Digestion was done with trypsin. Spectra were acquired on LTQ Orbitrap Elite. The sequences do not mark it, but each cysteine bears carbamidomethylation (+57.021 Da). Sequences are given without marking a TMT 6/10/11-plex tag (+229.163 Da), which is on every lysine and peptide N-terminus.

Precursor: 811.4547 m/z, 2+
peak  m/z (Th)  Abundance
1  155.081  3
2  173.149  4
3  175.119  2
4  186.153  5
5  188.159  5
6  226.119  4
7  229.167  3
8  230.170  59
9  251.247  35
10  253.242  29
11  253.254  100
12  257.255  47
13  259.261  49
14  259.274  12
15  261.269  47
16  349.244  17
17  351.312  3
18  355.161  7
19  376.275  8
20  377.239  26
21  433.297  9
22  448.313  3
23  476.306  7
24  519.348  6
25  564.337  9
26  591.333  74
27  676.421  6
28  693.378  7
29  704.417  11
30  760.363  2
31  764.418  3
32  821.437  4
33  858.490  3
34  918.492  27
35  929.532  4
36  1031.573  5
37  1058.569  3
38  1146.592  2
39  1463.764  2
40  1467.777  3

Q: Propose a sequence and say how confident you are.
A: FVDLPGAEMGK - 99%

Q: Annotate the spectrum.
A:
b3	591.333
intact tag	230.170
y7	918.492
b1	377.239
a1	349.244
b4	704.417
y2	433.297
y3	564.337
y1	376.275
int(PGAE)	355.161
b2	476.306
y4	693.378
a4	676.421
y8	1031.573
int(PGA)	226.119
b7	929.532
y6	821.437
a2	448.313
b8	1058.569
b6	858.490
y5	764.418
y9	1146.592

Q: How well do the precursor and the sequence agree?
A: With a calculated m/z of 811.4548, the error comes to -0.2 ppm.